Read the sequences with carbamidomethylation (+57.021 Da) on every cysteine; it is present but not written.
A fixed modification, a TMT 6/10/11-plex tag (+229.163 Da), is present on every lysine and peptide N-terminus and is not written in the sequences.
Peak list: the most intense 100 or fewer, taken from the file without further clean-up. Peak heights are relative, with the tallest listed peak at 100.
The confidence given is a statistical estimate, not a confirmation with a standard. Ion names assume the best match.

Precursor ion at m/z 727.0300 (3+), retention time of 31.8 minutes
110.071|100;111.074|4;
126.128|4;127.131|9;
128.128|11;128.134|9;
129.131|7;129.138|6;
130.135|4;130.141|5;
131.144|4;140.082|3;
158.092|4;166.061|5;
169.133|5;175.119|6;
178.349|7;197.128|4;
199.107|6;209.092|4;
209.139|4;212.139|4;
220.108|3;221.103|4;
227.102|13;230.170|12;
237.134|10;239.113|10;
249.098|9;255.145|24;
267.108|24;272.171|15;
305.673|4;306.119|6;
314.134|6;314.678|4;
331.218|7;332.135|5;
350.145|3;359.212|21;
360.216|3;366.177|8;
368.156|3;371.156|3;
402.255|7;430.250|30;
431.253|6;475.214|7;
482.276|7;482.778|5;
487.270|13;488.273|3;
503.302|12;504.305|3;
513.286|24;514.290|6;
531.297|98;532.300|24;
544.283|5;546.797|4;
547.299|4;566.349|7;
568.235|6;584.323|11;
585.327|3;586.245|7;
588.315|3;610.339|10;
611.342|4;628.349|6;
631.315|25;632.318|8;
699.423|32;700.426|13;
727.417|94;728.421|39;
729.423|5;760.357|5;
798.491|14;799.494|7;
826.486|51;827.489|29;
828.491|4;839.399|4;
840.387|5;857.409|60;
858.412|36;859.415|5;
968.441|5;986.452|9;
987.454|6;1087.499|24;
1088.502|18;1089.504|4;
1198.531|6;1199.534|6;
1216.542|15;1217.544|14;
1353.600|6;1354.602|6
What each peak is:
175.119	y1
272.171	y2
544.283	y5
631.315	y6
760.357	y7
857.409	y8
986.452	y9
1087.499	y10
1216.542	y11
1353.600	y12
359.212	b1
430.250	b2
531.297	b3
628.349	b4
826.486	b6
482.276	b7++
546.797	b8++
158.092	y1-NH3
255.145	y2-NH3
839.399	y8-H2O
840.387	y8-NH3
968.441	y9-H2O
1198.531	y11-H2O
513.286	b3-H2O
610.339	b4-H2O
588.315	b9-H2O++
331.218	a1
402.255	a2
503.302	a3
798.491	a6
169.133	int. PV-CO
197.128	int. PV
199.107	int. TP
209.092	int. EP-H2O
209.139	int. VH-CO
227.102	int. EP
237.134	int. VH
239.113	int. HE-CO
249.098	int. HE-H2O
267.108	int. HE
314.134	int. PES
350.145	int. HET-H2O
366.177	int. VHE
368.156	int. HET
371.156	int. PESG
586.245	int. PESGSQ
110.071	imm(H)
230.170	tag ion
126.128	reporter ion
127.131	reporter ion
128.128	reporter ion
128.134	reporter ion
129.131	reporter ion
129.138	reporter ion
130.135	reporter ion
130.141	reporter ion
131.144	reporter ion
111.074	imm(H) 13C
360.216	b1 13C
431.253	b2 13C
482.778	b7++ 13C
504.305	a3 13C
514.290	b3-H2O 13C
532.300	b3 13C
547.299	b8++ 13C
611.342	b4-H2O 13C
632.318	y6 13C
799.494	a6 13C
827.489	b6 13C
828.491	b6 13C2
858.412	y8 13C
859.415	y8 13C2
987.454	y9 13C
1088.502	y10 13C
1089.504	y10 13C2
1199.534	y11-H2O 13C
1217.544	y11 13C
1354.602	y12 13C
Rank 1: EATPVVHETEPESGSQPR
Reliability: 99%
Mods: only the fixed ones
Elemental formula: C89[13C]4H148N25[15N]O34
Mass error: -3.4 ppm
Matched intensity: 78%
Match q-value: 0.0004
Neutral mass: 2178.068 Da
Stretches of unproven order: G14-Q16

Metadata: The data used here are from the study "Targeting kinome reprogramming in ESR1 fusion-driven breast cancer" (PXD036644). Species listed for the study: Homo sapiens and Mus musculus. Recorded for this sample: material: patient-derived xenograft tumor; clinical group: ER-positive breast cancer; fraction: 04. Peptides were produced with trypsin as the protease. Note that the data were acquired on LTQ Orbitrap with HCD fragmentation.